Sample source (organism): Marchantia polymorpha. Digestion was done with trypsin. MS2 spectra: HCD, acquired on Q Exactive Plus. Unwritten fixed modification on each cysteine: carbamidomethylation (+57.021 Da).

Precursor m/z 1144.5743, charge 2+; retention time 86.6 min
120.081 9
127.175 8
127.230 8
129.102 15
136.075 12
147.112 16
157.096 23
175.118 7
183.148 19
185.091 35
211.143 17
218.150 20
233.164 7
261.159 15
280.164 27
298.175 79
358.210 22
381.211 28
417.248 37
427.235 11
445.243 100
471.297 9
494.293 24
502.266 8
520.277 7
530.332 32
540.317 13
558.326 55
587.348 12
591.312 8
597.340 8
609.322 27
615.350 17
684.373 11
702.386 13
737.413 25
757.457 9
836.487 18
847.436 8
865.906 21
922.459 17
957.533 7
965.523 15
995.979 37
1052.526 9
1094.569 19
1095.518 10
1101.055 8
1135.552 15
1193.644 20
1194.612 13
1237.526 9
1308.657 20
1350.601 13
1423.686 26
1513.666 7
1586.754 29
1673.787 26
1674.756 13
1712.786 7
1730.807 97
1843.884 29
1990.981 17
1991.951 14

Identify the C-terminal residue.
The residue is lysine (K).

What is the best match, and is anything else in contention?
SPIFLGSYDDVEEVKDLYAK (0.99)

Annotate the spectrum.
120.081: imm. F
129.102: y1-H2O
136.075: imm. Y
147.112: y1
157.096: a2
183.148: int PI-CO
185.091: b2
211.143: int PI
218.150: y2
233.164: int IF-CO
261.159: int IF
280.164: b3-H2O
298.175: b3
358.210: int PIF
381.211: y3
417.248: a4
427.235: b4-H2O
445.243: b4
471.297: int PIFL
494.293: y4
520.277: int KDLY
530.332: a5
540.317: b5-H2O
558.326: b5
591.312: y5-H2O
597.340: b6-H2O
609.322: y5
615.350: b6
684.373: b7-H2O
702.386: b7
737.413: y6
836.487: y7
847.436: b8-H2O
865.906: y15++
922.459: y16++
965.523: y8
995.979: y17++
1052.526: y18++
1094.569: y9
1101.055: y19++
1135.552: precursor-H2O++
1193.644: y10
1308.657: y11
1423.686: y12
1586.754: y13
1673.787: y14
1712.786: y15-H2O
1730.807: y15
1843.884: y16
1990.981: y17

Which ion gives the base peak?
The peak at m/z 445.243 is the ion b4, which here means the first 4 residues (SPIF), charge 1+.

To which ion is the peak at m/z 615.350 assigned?
You are looking at b6 at m/z 615.350, which corresponds to the first 6 residues (SPIFLG), charge 1+.

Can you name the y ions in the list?
y1, y2, y3, y4, y5, y6, y7, y8, y9, y10, y11, y12, y13, y14, y15, y16, y17, y18 and y19.

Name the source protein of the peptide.
Fructose-1,6-bisphosphatase, cytosolic (AXG93_4491s1030, A0A176WS00), residues 317 to 336.